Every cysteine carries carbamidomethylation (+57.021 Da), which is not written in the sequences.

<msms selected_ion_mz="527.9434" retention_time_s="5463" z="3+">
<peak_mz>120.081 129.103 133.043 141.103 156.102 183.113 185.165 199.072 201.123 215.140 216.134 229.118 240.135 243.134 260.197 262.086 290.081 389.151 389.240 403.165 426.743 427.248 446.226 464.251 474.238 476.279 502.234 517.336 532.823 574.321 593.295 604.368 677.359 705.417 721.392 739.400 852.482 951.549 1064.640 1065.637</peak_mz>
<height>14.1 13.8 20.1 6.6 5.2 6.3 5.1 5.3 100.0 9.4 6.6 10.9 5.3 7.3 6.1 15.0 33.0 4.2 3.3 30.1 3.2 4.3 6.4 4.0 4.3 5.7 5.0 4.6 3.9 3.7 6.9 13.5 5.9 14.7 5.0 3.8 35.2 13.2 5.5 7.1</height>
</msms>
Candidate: DLCELVFTSKEKL
Confidence: almost certain
PTMs: only the fixed ones
Elemental formula: C70H116N16O23S
Theoretical neutral mass: 1580.8120 Da
Mass error: -2.3 ppm
Bond coverage: 10 of 12
From protein: RE1-silencing transcription factor-like isoform X4 (LOC113493546, A0A7E5VGK3)
Position in protein: 463-475
Observed mass: 1580.808 Da
Order taken from the database: D1-L2, K12-L13
Marked peaks: 120.08 imm. F, 133.04 imm. C(cam), 201.12 a(2), 215.14 internal-EL-CO, 216.13 internal-SK, 229.12 b(2), 243.13 internal-EL, 260.20 y(2), 262.09 internal-CE-CO, 290.08 internal-CE, 389.15 b(3), 389.24 y(3), 403.17 internal-LCE, 426.74 y(7)²⁺, 446.23 internal-TSKE, 464.25 internal-FTSK, 476.28 y(8)²⁺, 502.23 internal-CELV, 517.34 y(4), 532.82 y(9)²⁺, 604.37 y(5), 677.36 y(11)²⁺, 705.42 y(6), 852.48 y(7), 951.55 y(8), 1064.64 y(9), 1065.64 y(9) M+1

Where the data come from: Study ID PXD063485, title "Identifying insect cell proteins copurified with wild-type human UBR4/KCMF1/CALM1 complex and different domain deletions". The biological material was derived from Trichoplusia ni. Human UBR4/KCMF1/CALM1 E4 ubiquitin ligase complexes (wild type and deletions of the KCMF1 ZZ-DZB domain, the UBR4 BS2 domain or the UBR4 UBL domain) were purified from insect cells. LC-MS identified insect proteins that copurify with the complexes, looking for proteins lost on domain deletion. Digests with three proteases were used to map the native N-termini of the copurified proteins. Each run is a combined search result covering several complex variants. Recorded for this sample: strain: High Five cells; material: purified recombinant human UBR4/KCMF1/CALM1 complex with copurified insect proteins; extract: HisTrap affinity and size-exclusion purification. Protease for the digest: Asp-N. The fragmentation method was HCD, and the measurements were made on Orbitrap Exploris 480.